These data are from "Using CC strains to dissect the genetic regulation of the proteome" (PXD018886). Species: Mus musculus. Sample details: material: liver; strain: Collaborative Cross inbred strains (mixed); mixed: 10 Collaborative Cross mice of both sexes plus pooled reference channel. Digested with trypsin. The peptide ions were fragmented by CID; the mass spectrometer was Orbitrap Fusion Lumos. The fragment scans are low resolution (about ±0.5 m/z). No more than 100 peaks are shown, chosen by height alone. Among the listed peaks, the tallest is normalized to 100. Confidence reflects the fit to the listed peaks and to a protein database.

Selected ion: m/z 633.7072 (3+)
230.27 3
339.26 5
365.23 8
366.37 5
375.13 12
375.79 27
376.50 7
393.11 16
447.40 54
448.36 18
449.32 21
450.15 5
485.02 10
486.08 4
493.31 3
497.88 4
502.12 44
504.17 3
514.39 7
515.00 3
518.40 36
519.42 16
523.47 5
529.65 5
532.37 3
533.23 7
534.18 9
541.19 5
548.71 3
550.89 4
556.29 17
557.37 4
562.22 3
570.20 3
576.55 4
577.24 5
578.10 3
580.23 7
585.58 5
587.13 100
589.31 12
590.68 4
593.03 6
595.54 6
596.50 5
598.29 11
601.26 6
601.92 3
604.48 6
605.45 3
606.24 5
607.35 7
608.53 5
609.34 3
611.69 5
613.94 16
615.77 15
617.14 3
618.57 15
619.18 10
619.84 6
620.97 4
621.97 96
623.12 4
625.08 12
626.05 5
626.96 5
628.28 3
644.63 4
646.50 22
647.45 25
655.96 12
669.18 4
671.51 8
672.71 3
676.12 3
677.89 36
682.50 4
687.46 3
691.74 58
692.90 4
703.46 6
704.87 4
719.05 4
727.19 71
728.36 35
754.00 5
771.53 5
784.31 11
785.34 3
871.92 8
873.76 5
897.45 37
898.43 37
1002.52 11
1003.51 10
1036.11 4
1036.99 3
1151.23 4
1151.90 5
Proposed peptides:
* (tmt)-GAAQNIIPASTGAAK(tmt)A | 99%
Modifications: a TMT 6/10/11-plex tag on the N-terminus and a TMT 6/10/11-plex tag on K15
Chemical formula: C77[13C]8H145N21[15N]2O25
Mass error: +0.3 ppm
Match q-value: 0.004
Precursor neutral mass: 1898.100 Da
Peptide ends: one end was not made by the enzyme
Peaks accounted for:
| m/z | ion |
|---|---|
| 447.40 | y2 |
| 448.36 | y2 isotope |
| 449.32 | b7 2+ |
| 502.12 | y9 2+ |
| 518.40 | y3 |
| 519.42 | y3 isotope |
| 589.31 | y4 |
| 618.57 | b11-H2O 2+ |
| 646.50 | y5 |
| 655.96 | b12 2+ |
| 671.51 | b5 |
| 672.71 | b5 isotope |
| 691.74 | b13 2+ |
| 727.19 | b14 2+ |
| 771.53 | y14 2+ |
| 784.31 | b6 |
| 785.34 | b6 isotope |
| 897.45 | b7 |
| 1002.52 | y9 |